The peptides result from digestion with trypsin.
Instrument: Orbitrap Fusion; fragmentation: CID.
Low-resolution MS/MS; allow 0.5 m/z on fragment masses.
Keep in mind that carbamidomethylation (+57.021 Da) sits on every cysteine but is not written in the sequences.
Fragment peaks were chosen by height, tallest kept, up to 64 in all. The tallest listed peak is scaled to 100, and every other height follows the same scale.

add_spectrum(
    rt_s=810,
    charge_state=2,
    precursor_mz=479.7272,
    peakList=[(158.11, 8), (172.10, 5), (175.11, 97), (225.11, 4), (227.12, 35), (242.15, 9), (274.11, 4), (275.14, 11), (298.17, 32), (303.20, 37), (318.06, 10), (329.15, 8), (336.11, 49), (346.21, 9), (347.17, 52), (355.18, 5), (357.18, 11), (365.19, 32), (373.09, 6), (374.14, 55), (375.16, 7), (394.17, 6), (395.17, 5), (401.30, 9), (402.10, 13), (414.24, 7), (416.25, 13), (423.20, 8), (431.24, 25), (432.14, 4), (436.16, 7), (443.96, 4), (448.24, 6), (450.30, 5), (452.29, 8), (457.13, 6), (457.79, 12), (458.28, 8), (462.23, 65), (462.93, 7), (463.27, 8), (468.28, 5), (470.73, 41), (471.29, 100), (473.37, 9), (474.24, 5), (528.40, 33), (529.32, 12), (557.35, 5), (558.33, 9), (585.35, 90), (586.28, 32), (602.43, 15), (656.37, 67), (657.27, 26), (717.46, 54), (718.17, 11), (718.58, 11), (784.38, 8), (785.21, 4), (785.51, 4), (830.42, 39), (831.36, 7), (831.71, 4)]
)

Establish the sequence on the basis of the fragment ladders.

For precursor m/z 479.7272 and charge 2+: neutral mass 957.440 Da.

Reading the y ions from the C-terminus, with water plus a proton (19.018) as the start:
y1 175.11: +156.09 = R
y ion 303.20: +128.09 = a gap that could be K/Q, or A + G
y ion 528.40: +225.20 = a gap that could be K/Q + P
y ion 585.35: +56.95 = G
y ion 656.37: +71.02 = A
Spacing between the final y ion and MH+: 302.08 = an unassigned stretch

b series from the N-terminal end, starting value H+ (1.007):
b ion 172.10: +171.09 = a gap that could be G + N
b ion 374.14: +202.04 = a gap that could be A + M, or D + S, or T + T
b ion 784.38: +410.24 = an unassigned stretch
From the last b ion to the whole peptide (MH+ - H2O): 156.06 = R

Joining the ladders at b 172.10 and y 656.37: 130.98 = M

From these steps alone: [171.09 Da]MAG[225.20 Da][128.09 Da]R.

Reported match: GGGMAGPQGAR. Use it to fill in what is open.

GGG weighs 171.064, for the gap of 171.09.
PQ weighs 225.111, for the gap of 225.20.
GA weighs 128.059, for the gap of 128.09.
Total: 957.445 Da calculated, 957.440 Da from the precursor.

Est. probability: 0.99
Fragment assignments: 158.11 = y1-NH3, 172.10 = b3, 175.11 = y1, 275.14 = a4, 303.20 = y3, 346.21 = a5, 374.14 = b5, 375.16 = b5 13C, 423.20 = y9(2+), 431.24 = y4 or b6, 470.73 = precursor-H2O(2+), 528.40 = y5, 529.32 = y5 13C, 585.35 = y6, 586.28 = y6 13C, 656.37 = y7, 657.27 = y7 13C, 784.38 = b10, 785.21 = b10 13C